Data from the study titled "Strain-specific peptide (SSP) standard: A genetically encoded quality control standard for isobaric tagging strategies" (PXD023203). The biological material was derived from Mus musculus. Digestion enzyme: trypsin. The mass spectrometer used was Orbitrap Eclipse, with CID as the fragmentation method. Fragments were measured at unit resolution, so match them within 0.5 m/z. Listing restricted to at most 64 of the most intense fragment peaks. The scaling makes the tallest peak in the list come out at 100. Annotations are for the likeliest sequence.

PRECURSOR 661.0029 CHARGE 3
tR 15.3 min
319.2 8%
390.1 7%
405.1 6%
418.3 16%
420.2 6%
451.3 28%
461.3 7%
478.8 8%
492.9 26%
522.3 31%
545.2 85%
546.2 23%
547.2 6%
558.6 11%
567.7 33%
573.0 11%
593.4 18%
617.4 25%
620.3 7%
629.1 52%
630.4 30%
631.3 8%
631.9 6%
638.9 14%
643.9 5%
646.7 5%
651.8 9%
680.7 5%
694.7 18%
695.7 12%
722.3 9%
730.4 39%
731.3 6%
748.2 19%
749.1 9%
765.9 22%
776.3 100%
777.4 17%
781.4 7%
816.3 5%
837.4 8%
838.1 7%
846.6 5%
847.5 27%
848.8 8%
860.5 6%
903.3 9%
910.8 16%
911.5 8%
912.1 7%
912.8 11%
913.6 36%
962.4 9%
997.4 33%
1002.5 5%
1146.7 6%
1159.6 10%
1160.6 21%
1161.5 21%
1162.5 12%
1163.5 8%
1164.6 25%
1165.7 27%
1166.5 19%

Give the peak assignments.
451.3 -> y1; 522.3 -> y2; 593.4 -> y3; 722.3 -> y4; 837.4 -> y5; 997.4 -> y6; 567.7 -> y7 2+; 617.4 -> y8 2+; 781.4 -> y11 2+; 420.2 -> b1; 748.2 -> b4; 847.5 -> b5; 492.9 -> b6 2+; 573.0 -> b7 2+; 630.4 -> b8 2+; 694.7 -> b9 2+; 730.4 -> b10 2+; 765.9 -> b11 2+; 749.1 -> b4 M+1

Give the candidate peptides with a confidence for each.
[TMTpro]-DAQEVHC[Carbamidomethyl]DEAAK[TMTpro] [0.99]

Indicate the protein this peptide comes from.
Biotinidase (Btd, Q8CIF4), residues 351 to 362.

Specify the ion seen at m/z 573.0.
Ion: b7 2+. m/z: 573.0. Corresponds to the first 7 residues (DAQEVHC), charge 2+.